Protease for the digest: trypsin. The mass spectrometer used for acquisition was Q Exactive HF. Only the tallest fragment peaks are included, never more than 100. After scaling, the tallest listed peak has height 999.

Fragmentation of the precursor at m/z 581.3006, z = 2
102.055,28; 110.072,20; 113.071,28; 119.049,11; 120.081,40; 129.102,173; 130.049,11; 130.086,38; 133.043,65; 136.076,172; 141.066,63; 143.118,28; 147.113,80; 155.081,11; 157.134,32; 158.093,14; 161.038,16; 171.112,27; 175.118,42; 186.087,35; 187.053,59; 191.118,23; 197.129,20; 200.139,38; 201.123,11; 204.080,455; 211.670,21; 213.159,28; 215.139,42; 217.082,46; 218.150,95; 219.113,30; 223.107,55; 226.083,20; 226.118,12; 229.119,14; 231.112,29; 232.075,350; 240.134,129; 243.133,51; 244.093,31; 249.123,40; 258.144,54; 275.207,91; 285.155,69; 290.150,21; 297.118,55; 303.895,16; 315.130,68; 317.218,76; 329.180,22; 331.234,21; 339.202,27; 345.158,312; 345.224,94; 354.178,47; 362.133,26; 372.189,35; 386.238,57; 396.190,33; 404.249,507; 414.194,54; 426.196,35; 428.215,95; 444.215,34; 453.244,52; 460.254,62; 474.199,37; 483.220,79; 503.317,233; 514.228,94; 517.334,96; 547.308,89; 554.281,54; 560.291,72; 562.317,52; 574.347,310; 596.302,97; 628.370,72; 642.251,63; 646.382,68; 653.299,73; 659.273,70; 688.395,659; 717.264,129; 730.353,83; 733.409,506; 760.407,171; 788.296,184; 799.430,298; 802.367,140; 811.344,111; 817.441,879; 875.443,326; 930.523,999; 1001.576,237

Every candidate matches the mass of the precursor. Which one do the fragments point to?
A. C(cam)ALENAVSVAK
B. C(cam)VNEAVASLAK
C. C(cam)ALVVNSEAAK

Answer: A
For the b and y ions, the match counts are 13 for A, 4 for B and 7 for C.

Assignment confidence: confident
Annotated peaks: 147.11 -> y1+ | 218.15 -> y2+ | 317.22 -> y3+ | 404.25 -> y4+ | 503.32 -> y5+ | 574.35 -> y6+ | 688.40 -> y7+ | 817.44 -> y8+ | 930.52 -> y9+ | 232.08 -> b2+ | 345.16 -> b3+ | 474.20 -> b4+ | 659.27 -> b6+ | 129.10 -> y1-H2O+ | 130.09 -> y1-NH3+ | 200.14 -> y2-H2O+ | 201.12 -> y2-NH3+ | 386.24 -> y4-H2O+ | 799.43 -> y8-H2O+ | 642.25 -> b6-NH3+ | 133.04 -> a1+ | 204.08 -> a2+ | 143.12 -> AV-CO internal | 158.09 -> NA-CO internal | 171.11 -> AV internal | 186.09 -> NA internal | 215.14 -> LE-CO internal | 226.08 -> EN-H2O internal | 240.13 -> AVS-H2O internal | 243.13 -> LE internal | 244.09 -> EN internal | 258.14 -> AVS internal | 285.16 -> NAV internal | 297.12 -> ENA-H2O internal | 315.13 -> ENA internal | 372.19 -> NAVS internal | 414.19 -> ENAV internal | 428.22 -> ALEN internal | 102.06 -> imm(E)